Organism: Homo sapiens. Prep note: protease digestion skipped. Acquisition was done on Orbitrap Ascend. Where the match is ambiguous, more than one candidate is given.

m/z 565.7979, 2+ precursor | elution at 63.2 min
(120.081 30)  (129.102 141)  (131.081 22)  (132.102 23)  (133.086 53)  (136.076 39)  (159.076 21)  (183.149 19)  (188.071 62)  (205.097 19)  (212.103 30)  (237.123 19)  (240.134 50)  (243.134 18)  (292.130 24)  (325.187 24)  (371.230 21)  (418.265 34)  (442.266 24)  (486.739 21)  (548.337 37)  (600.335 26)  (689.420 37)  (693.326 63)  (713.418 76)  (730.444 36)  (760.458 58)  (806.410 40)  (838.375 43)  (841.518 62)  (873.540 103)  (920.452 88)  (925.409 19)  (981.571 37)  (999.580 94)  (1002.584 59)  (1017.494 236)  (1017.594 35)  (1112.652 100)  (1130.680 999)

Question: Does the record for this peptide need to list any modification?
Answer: Yes, it has oxidation on M9.

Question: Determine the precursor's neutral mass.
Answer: 1129.581 Da, from (m/z − 1.00728) × 2.

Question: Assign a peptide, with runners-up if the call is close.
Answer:
#1 LPNIEERIM(ox) - 0.99

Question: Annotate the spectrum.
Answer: {"183.149": "a2", "325.187": "b3", "693.326": "y5", "806.410": "y6", "920.452": "y7", "1017.494": "y8"}
Probable second peptide in the scan: KELASALKSAL (2+), giving y1 132.102, b3 371.230, y4 418.265, b4 442.266, b6 600.335, y7 689.420, b7 713.418, y8 760.458, b8 841.518, y9 873.540, b10 999.580, y10 1002.584